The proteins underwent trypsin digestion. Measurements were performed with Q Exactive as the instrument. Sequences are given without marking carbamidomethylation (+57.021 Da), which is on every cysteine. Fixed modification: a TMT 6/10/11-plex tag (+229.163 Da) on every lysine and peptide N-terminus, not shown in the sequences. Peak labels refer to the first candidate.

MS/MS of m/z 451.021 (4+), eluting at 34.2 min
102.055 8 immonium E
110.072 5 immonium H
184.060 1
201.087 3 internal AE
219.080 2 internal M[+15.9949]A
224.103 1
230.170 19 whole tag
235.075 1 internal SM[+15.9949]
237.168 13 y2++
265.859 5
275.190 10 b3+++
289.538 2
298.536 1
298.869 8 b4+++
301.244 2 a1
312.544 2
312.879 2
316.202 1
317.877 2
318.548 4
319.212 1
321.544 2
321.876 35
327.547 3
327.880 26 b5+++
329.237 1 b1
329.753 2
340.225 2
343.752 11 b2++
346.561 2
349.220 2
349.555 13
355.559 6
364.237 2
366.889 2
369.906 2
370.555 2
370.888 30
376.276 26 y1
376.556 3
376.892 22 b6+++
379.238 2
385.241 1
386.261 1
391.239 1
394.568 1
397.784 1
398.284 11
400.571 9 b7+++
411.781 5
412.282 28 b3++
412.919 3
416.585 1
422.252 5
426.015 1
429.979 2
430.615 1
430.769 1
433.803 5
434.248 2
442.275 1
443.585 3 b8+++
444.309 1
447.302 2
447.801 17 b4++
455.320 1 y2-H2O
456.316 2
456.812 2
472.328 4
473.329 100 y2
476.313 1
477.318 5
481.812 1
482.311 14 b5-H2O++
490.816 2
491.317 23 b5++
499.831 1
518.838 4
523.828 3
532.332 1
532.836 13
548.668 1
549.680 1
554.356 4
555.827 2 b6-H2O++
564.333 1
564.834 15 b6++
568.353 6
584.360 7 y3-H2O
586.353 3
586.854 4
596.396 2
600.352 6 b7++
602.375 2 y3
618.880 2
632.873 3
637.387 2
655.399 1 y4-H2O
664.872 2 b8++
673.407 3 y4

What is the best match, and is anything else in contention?
VKHASM[+15.9949]AEPK
Certainty: confident

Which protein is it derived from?
Beta-2-microglobulin (B2m, P01887), residues 102 to 111.